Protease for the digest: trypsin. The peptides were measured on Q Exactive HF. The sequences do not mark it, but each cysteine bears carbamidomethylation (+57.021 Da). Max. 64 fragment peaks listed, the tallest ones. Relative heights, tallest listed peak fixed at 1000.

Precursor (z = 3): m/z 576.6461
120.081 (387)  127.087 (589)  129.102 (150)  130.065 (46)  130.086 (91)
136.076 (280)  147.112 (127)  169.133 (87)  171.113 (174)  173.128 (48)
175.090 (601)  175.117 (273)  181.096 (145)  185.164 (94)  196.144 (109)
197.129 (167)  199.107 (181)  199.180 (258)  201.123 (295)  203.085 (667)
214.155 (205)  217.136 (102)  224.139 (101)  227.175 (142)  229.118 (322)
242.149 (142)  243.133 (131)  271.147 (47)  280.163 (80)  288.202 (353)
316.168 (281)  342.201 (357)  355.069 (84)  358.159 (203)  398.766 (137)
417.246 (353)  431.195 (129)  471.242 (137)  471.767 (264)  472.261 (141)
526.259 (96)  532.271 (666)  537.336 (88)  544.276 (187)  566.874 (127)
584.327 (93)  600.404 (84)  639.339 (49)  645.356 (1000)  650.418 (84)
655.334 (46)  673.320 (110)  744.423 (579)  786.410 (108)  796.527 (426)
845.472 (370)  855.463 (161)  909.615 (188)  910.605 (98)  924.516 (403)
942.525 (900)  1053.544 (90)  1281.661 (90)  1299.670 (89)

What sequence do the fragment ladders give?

Precursor m/z 576.6461, charge 3+, neutral mass 1726.916 Da.

Here is the y series, read from the C-terminus and starting from water plus a proton (19.018):
y1 175.117: +156.099 = R
y2 288.202: +113.085 = L/I
y3 417.246: +129.044 = E
y4 532.271: +115.025 = D
y5 645.356: +113.085 = L/I
y6 744.423: +99.067 = V
y7 845.472: +101.049 = T
y8 942.525: +97.053 = P
y? 1299.670: +357.145 = an unread stretch
Interval from the last y ion to the full peptide (MH+): 428.25 = an unread stretch

In the b series, reading runs from the N-terminus and begins at a proton (1.007):
b2 203.085: +202.078 = a mass that would fit A + M, or D + S, or T + T
b3 316.168: +113.083 = L/I
b5 544.276: +228.108 = a mass that would fit D + L/I, or E + V, or M + P
b7 786.410: +242.134 = a mass that would fit E + L/I, or K + N

From b 316.168, y 1299.670 and the neutral mass: 113.09 = L/I
From b 544.276, y 1299.670 and the neutral mass: 115.01 = D

So far the sequence reads [202.078]LLD[242.134]PTVLDELR, with masses in place of the unread parts. Any L could be I.

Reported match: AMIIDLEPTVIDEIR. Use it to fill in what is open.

202.078 = AM (calculated 202.078)
242.134 = LE (calculated 242.127)
Its calculated mass is 1726.918 Da, and the precursor gives 1726.916.

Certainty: high, 99%
Fragment annotation:
y5 645.356
y8 942.525
b2 203.085
y4 532.271
a2 175.090
y6 744.423
y8-H2O 924.516
y7 845.472
internal IID 342.201
y2 288.202
y3 417.246
internal ID 229.118
internal TV 201.123
b3 316.168
y1 175.117
y8++ 471.767
internal II-CO 199.180
internal DLE 358.159
b5 544.276
internal PT 199.107
internal PT-CO 171.113
internal PT-H2O 181.096
internal II 227.175
internal IDLE 471.242
internal LE 243.133
b7 786.410
y11-H2O 1281.661
y9-H2O 1053.544
y11 1299.670
internal TV-CO 173.128